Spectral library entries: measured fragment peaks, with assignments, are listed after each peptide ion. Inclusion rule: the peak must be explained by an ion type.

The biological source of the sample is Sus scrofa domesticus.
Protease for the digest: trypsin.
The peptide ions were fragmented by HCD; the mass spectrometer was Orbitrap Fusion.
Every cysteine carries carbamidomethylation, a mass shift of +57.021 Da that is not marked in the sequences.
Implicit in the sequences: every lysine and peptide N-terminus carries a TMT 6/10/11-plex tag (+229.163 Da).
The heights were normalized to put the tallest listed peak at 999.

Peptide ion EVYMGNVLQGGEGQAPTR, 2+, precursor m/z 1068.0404
(171.112 25) internal PT-CO,(175.118 207) y1,(186.087 29) internal QG,(199.107 46) internal PT,(230.170 634) cleaved tag,(244.092 45) internal GGE
(259.139 38) y2-NH3,(271.140 31) internal GNV,(331.217 396) a1,(356.192 267) y3-NH3,(359.212 999) b1,(372.151 25) internal QGGE
(373.219 207) y3,(384.224 41) internal GNVL,(402.179 27) internal MGNV,(427.229 81) y4-NH3,(430.285 320) a2,(444.256 102) y4
(458.280 721) b2,(572.316 30) y5,(593.348 172) a3,(612.311 27) y6-NH3,(621.343 704) b3,(629.335 392) y6
(724.388 87) a4,(752.383 282) b4,(758.377 47) y7,(809.404 156) b5,(815.399 70) y8,(855.392 34) y9-NH3
(872.419 279) y9,(895.453 84) a6,(923.446 374) b6,(982.467 43) y10-H2O,(983.451 54) y10-NH3,(994.515 82) a7
(1000.477 210) y10,(1022.514 298) b7,(1059.034 99) prec-H2O^2+,(1059.526 273) prec-NH3^2+,(1113.560 334) y11,(1135.597 116) b8
(1212.627 83) y12,(1263.656 59) b9,(1326.668 47) y13,(1383.692 198) y14,(1514.729 58) y15,(1677.808 40) y16
Certainty: 0.99

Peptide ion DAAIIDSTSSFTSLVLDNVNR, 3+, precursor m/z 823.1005
(120.081 426) imm(F),(175.119 217) y1,(229.118 154) internal ID,(230.170 252) cleaved tag,(272.136 82) y2-NH3,(487.271 464) b3
(502.273 490) y4,(600.355 999) b4,(617.299 320) y5,(713.438 348) b5,(730.383 537) y6,(828.466 491) b6
(829.456 651) y7,(897.486 114) b7-H2O,(915.492 161) b7,(942.533 188) y8,(998.535 135) b8-H2O,(1016.542 97) b8
(1029.569 191) y9,(1112.596 73) y10-H2O,(1130.614 227) y10
Certainty: 0.99

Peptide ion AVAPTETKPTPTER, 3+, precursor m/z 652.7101
(112.087 52) imm(R-NH3),(157.108 36) y1-H2O,(158.092 65) y1-NH3,(175.119 483) y1,(230.170 999) cleaved tag,(273.212 186) a1
(301.207 343) b1,(328.150 37) internal PTE,(372.280 110) a2,(400.275 384) b2,(471.312 436) b3,(485.235 105) y4-NH3
(502.263 97) y4,(529.314 54) y7^2+,(579.837 219) y8^2+,(619.876 39) b8-H2O^2+,(628.883 414) b8^2+,(644.363 39) y9^2+
(646.709 100) prec-H2O^3+,(683.337 43) y6-NH3,(700.361 376) y6,(727.933 162) b10^2+,(743.407 296) y11^2+,(778.924 260) y12^2+
(798.453 73) b6,(828.459 144) y13^2+,(899.495 260) b7,(1158.658 41) y8,(1159.654 45) y8 iso1,(1485.806 62) y11
Certainty: 0.99